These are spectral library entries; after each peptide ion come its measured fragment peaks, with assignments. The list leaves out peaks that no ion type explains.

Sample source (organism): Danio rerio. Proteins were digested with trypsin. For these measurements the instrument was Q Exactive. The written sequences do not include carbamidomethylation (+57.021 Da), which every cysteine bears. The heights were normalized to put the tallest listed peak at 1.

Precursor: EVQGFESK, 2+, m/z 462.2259
72.081 / 1.00 "immonium V", 84.045 / 0.52 "immonium E-H2O", 84.081 / 0.23 "immonium K-NH3", 101.071 / 0.58 "immonium Q", 102.055 / 0.32 "a_1", 120.081 / 0.34 "immonium F", 129.102 / 0.40 "y_1-H2O", 130.086 / 0.12 "y_1-NH3",
147.113 / 0.23 "y_1", 201.123 / 0.72 "a_2", 205.097 / 0.09 "internal GF", 211.107 / 0.18 "b_2-H2O", 216.133 / 0.10 "y_2-H2O", 229.117 / 0.10 "b_2", 234.144 / 0.51 "y_2", 339.165 / 0.16 "b_3-H2O",
345.176 / 0.17 "y_3-H2O", 363.187 / 0.08 "y_3", 567.277 / 0.28 "y_5", 678.308 / 0.18 "y_6-NH3"
Certainty: very high

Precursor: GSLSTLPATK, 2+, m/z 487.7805
70.066 / 0.11 "immonium P", 74.061 / 0.03 "immonium T", 84.081 / 0.04 "immonium K-NH3", 86.097 / 1.00 "immonium L/I", 117.066 / 0.04 "a_2", 129.102 / 0.05 "y_1-H2O", 130.086 / 0.02 "y_1-NH3", 145.061 / 0.05 "b_2",
147.112 / 0.04 "y_1", 169.097 / 0.03 "internal PA", 173.128 / 0.07 "internal SL-CO", 183.112 / 0.03 "internal SL-H2O", 201.123 / 0.08 "internal SL", 230.149 / 0.02 "a_3", 240.134 / 0.10 "b_3-H2O", 248.160 / 0.07 "y_2",
270.144 / 0.05 "internal PAT", 398.240 / 0.03 "y_4-H2O", 416.249 / 0.28 "y_4", 529.334 / 0.04 "y_5", 630.381 / 0.06 "y_6", 717.411 / 0.14 "y_7"
Certainty: very high

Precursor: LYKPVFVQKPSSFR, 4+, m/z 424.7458
120.081 / 1.00 "immonium F", 136.076 / 0.52 "immonium Y", 175.119 / 0.22 "y_1", 249.159 / 0.11 "a_2", 344.196 / 0.21 "internal PVF", 496.249 / 0.11 "y_4", 593.303 / 0.84 "y_5", 646.360 / 0.08 "y_11++",
721.397 / 0.19 "y_6", 849.456 / 0.17 "y_7", 1095.592 / 0.09 "y_9"
Certainty: very high

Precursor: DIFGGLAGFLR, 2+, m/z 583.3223
86.097 / 0.90 "immonium L/I", 88.040 / 0.02 "a_1", 120.081 / 1.00 "immonium F", 175.119 / 0.13 "y_1", 177.101 / 0.03 "internal FG-CO", 201.123 / 0.80 "a_2", 205.097 / 0.08 "internal FG", 229.119 / 0.20 "b_2",
262.118 / 0.11 "internal FGG", 492.294 / 0.14 "y_4", 563.328 / 0.15 "y_5", 733.429 / 0.13 "y_7", 790.457 / 0.32 "y_8", 937.526 / 0.20 "y_9"
Certainty: very high